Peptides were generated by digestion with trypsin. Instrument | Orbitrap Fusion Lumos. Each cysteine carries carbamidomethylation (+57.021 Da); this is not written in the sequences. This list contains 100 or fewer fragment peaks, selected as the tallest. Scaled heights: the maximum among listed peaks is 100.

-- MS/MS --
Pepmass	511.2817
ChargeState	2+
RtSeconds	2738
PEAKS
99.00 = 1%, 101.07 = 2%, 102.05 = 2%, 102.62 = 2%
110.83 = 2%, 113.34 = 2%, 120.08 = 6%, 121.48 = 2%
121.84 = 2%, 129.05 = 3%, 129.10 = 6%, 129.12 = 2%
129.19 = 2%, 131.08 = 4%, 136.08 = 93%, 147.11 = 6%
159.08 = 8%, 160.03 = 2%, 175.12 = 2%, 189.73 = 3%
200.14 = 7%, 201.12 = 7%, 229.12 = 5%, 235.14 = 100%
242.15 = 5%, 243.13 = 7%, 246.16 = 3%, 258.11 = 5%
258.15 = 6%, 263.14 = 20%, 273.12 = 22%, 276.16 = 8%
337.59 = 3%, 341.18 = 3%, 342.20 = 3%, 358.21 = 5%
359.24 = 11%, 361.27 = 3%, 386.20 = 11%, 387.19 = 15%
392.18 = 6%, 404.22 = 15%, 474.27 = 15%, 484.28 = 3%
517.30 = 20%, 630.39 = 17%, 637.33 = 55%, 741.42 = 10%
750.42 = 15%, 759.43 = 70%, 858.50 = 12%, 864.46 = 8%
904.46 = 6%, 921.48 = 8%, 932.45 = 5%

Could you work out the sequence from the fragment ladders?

Charge 2+ and m/z 511.2817 put the neutral mass of the precursor at 1020.549 Da.

y series, C-terminal end first, starting from the mass of water plus a proton (19.018):
y1 147.11: +128.09 = K
y2 276.16: +129.05 = E
y3 404.22: +128.06 = Q
y4 517.30: +113.08 = L/I
y5 630.39: +113.09 = L/I
y6 759.43: +129.04 = E
y7 858.50: +99.07 = V
Last y ion to MH+: 163.06 = Y

b ions: N-terminus first, starting mass one proton (1.007):
b2 263.14: +262.13 = a gap, perhaps V + Y
b3 392.18: +129.04 = E

So the match is YVELIQEK, and its mass works out to 1020.549 Da. Caveat: nothing in these steps tells L from I.

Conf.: secure
Ions assigned:
235.14,a2
136.08,imm Y
759.43,y6
263.14,b2
517.30,y4
630.39,y5
387.19,y3-NH3
404.22,y3
858.50,y7
386.20,y3-H2O
741.42,y6-H2O
276.16,y2
243.13,internal EL
201.12,internal VE-CO
147.11,y1
129.10,y1-H2O
258.15,y2-H2O
392.18,b3
242.15,internal IQ
229.12,internal VE
258.11,internal QE
484.28,internal ELIQ
342.20,internal VEL
101.07,imm Q
102.05,imm E
Further peaks fit a co-eluting peptide: TGNIYDIAR (2+), giving b2 159.08, y1 175.12, y2 246.16, b3 273.12, y3 359.24, y4 474.27, y5 637.33, y6 750.42, y7 864.46, y8 921.48